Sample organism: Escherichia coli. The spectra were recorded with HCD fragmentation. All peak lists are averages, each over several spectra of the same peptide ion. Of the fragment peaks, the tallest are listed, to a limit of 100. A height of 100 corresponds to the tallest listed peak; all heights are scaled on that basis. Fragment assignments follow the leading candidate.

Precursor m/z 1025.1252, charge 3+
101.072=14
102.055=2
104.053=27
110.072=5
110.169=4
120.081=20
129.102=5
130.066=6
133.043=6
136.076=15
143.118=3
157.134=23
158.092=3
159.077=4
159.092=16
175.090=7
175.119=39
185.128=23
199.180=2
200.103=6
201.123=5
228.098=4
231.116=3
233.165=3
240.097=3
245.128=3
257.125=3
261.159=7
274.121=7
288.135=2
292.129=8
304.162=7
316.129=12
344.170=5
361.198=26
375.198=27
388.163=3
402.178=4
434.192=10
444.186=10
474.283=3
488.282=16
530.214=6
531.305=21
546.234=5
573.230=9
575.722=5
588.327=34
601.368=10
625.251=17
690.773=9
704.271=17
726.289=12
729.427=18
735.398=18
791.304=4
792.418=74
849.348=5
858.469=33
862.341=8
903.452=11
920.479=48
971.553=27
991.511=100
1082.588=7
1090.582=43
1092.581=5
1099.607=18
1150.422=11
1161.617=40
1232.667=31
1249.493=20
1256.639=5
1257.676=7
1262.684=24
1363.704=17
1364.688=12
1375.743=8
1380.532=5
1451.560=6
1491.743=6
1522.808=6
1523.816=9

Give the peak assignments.
101.072 (imm. Q), 102.055 (imm. E), 104.053 (imm. M), 120.081 (imm. F), 133.043 (imm. C(cam)), 158.092 (y1-17), 159.077 (int. SA), 159.092 (imm. W), 175.119 (y1), 200.103 (int. AQ), 231.116 (int. VM), 257.125 (int. AQG), 274.121 (int. MAA), 288.135 (a2), 316.129 (b2), 344.170 (y2-17), 361.198 (y2), 375.198 (int. FGGI), 388.163 (int. GC(cam)AV), 402.178 (int. QMAA), 444.186 (b3), 474.283 (y3), 531.305 (y4), 573.230 (b4), 588.327 (y5), 704.271 (b5), 735.398 (y6), 791.304 (b6), 792.418 (y7), 862.341 (b7), 903.452 (y8-17), 920.479 (y8), 991.511 (y9), 1090.582 (y10), 1150.422 (b10), 1161.617 (y11), 1232.667 (y12), 1249.493 (b11), 1363.704 (y13), 1364.688 (y13 13C), 1380.532 (b12), 1451.560 (b13), 1491.743 (y14)

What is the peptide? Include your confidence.
WEQEMSAGC(cam)AVMAMQMAAVAQGFGGIWR (very high, 99%)

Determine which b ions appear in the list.
b2, b3, b4, b5, b6, b7, b10, b11, b12 and b13.

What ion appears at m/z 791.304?
What appears at m/z 791.304 is b6, namely the first 6 residues (WEQEMS), charge 1+.

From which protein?
Putative NAD(P)H nitroreductase YdjA (ydjA, P0ACY1), residues 105 to 132.

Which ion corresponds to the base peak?
Ion: y9. m/z: 991.511. Corresponds to the last 9 residues (AQGFGGIWR), charge 1+.